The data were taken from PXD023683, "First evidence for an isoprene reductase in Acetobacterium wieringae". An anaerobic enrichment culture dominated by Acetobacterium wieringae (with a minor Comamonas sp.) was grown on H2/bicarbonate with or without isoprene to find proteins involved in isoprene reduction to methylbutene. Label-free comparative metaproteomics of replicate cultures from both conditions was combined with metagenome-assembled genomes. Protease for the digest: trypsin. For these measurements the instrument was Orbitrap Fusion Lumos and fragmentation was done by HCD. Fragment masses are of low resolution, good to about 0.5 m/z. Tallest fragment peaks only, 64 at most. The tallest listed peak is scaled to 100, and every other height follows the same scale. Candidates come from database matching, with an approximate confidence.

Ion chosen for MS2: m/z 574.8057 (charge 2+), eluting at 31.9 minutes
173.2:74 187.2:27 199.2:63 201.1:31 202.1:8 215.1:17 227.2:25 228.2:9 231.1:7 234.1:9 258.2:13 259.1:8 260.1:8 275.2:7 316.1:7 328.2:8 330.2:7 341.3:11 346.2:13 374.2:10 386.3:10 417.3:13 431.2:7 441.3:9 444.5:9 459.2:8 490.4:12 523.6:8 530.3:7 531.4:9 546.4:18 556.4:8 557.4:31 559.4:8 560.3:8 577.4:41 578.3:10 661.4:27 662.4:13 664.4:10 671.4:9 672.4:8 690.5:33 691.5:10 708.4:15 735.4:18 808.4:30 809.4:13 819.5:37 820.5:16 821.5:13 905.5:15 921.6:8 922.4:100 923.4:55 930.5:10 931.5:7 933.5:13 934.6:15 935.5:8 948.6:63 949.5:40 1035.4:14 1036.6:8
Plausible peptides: {"SLEEISETIK": "99%"}
Mods: none
Molecular formula: C49H85N11O20
Bonds covered: 6 of 9
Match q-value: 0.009
Measured neutral mass: 1147.597 Da
Order not fixed by the main ion series: E7-K10
Assignments: y(4) 490.4, y(5) 577.4, y(6) 690.5, y(7) 819.5, y(8) 948.6, y(9)++ 531.4, b(2) 201.1, b(3) 330.2, b(4) 459.2, y(5)-H2O 559.4, y(5)-NH3 560.3, b(4)-H2O 441.3, a(2) 173.2, a(4) 431.2, y(5) isotope 578.3, y(6) isotope 691.5, y(7) isotope 820.5, y(8) isotope 949.5